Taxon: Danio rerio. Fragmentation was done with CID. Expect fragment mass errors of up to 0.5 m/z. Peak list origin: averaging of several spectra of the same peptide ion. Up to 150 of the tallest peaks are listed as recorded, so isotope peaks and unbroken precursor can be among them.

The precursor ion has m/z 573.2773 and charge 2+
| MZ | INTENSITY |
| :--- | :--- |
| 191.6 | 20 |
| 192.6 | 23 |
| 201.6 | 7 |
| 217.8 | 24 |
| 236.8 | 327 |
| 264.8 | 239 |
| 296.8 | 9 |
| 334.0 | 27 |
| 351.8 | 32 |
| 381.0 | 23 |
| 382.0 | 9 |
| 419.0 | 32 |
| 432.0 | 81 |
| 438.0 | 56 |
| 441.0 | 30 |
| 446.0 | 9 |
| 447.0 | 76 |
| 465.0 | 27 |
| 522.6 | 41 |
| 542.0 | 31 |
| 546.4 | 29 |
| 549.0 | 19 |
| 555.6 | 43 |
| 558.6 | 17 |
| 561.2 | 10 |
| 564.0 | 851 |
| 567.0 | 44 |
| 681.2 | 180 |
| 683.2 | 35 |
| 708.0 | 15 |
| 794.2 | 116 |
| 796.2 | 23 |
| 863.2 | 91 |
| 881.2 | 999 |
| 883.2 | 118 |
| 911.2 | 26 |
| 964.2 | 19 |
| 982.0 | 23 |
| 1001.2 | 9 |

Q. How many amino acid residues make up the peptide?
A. 10 residues.

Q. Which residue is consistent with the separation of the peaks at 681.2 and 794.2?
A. The match is leucine or isoleucine (L/I): gap 113.0, residue mass 113.1.

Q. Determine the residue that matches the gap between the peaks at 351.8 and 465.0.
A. The separation is 113.2, consistent with leucine or isoleucine (L/I) at residue mass 113.1.

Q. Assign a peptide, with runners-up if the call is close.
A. TYSINEGYAK
Estimated probability: 99%
Could also be: none close

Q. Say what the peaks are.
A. 217.8 = y_2; 236.8 = a_2; 264.8 = b_2; 334.0 = b_3-H2O; 351.8 = b_3; 381.0 = y_3; 432.0 = y_8-H2O(2+); 438.0 = y_4; 441.0 = y_8(2+); 447.0 = b_4-H2O; 465.0 = b_4; 522.6 = y_9(2+); 564.0 = precursor-H2O(2+); 567.0 = y_5; 681.2 = y_6; 794.2 = y_7; 863.2 = y_8-H2O; 881.2 = y_8; 911.2 = b_8-NH3

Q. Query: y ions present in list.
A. y2, y3, y4, y5, y6, y7, y8 and y9.